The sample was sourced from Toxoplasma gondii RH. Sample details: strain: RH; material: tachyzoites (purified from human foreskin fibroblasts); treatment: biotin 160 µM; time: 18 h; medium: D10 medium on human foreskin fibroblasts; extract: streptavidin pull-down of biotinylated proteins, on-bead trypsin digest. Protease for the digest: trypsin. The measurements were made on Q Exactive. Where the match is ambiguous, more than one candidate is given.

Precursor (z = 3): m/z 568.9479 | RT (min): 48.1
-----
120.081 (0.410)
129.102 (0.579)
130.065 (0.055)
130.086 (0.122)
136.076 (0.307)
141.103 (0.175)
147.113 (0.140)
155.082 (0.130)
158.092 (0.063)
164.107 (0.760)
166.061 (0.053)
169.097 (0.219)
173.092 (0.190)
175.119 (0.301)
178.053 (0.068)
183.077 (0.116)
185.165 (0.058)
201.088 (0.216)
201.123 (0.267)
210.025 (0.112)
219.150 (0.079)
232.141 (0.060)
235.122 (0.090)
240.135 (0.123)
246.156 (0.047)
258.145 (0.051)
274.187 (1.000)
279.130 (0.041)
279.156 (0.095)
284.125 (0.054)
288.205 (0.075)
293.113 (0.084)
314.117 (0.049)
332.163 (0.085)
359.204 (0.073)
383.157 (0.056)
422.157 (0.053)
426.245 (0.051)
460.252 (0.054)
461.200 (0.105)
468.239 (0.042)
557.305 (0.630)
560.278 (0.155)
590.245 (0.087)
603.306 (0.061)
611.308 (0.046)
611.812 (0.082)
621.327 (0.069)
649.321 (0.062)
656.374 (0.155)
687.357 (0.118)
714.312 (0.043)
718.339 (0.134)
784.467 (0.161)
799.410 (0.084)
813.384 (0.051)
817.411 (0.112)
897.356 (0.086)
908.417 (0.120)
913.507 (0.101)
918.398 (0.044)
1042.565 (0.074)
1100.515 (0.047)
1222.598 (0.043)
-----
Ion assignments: y1 +R at 175.12; y2 +V at 274.19; y4 +AD at 460.25; y5 +P at 557.31; y5^2+ at 279.16; y6 +V at 656.37; y7 +K at 784.47; y8 +E at 913.51; y12^2+ at 687.36; b2 +EA at 201.09; y1-NH3 at 158.09; b2-H2O at 183.08; b3-H2O at 314.12; a2 at 173.09; internal PAD at 284.13; internal PAY at 332.16; internal YEE at 422.16; internal PAYEE at 590.25; internal PAYEEK at 718.34; imm. Y at 136.08
Top candidate: EAMPAYEEKVPADVR [99%]
Modified residues: none
Mass error: +1.8 ppm
Matched intensity: 43%
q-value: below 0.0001
Order not shown by the fragments: E1-A2, P4-E7, A12-D13